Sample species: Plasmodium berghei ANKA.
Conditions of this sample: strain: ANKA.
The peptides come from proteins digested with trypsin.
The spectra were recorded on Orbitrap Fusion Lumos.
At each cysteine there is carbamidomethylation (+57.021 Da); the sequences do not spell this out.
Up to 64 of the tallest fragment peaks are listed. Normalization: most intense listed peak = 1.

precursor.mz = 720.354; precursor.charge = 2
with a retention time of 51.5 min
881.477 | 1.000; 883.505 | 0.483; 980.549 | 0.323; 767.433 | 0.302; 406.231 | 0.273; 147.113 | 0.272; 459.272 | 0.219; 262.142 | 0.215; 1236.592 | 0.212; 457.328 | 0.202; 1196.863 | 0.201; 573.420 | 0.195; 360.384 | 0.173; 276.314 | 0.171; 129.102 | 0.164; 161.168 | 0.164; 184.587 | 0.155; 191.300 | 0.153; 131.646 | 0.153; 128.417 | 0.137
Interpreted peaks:
147.113,y1 +K
406.231,y4 +STA
767.433,y7 +TFL
881.477,y8 +N
980.549,y9 +V
129.102,y1-H2O
Call: ESENVNTFLSTAK 90%
Chemical formula: C61H98N16O24
Cleavages seen: 5 of 12
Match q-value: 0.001
Observed mass: 1438.693 Da